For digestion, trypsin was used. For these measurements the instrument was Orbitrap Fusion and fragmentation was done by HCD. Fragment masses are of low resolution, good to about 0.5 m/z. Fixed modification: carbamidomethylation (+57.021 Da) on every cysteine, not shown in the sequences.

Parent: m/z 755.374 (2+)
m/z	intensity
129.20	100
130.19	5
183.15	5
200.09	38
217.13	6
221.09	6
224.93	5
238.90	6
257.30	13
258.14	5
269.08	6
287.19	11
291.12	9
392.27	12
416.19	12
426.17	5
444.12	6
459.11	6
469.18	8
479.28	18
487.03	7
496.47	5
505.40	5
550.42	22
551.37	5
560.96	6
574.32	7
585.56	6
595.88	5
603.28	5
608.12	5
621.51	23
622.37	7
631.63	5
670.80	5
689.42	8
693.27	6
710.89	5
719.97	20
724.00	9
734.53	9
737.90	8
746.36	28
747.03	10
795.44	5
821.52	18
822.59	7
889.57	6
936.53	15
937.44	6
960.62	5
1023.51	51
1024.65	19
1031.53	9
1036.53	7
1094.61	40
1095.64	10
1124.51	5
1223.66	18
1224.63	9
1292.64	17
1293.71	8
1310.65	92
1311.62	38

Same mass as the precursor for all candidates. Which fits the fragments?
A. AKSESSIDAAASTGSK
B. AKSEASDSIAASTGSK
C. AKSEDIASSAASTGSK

Choice B (AKSEASDSIAASTGSK).

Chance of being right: 99%
Fragment assignments: 291.12 y3 | 392.27 y4 | 479.28 y5 | 550.42 y6 | 621.51 y7 | 734.53 y8 | 821.52 y9 | 936.53 y10 | 1023.51 y11 | 1094.61 y12 | 1223.66 y13 | 1310.65 y14 | 719.97 y15^2+ | 200.09 b2 | 287.19 b3 | 416.19 b4 | 574.32 b6 | 689.42 b7 | 889.57 b9 | 960.62 b10 | 1031.53 b11 | 129.20 y1-18 | 217.13 y2-17 | 1292.64 y14-18 | 710.89 y15-18^2+ | 183.15 b2-17 | 269.08 b3-18 | 469.18 b5-18 or y10^2+ | 746.36 precursor-18^2+ | 551.37 y6 isotope | 622.37 y7 isotope | 822.59 y9 isotope | 937.44 y10 isotope | 1024.65 y11 isotope | 1095.64 y12 isotope | 1224.63 y13 isotope | 1311.62 y14 isotope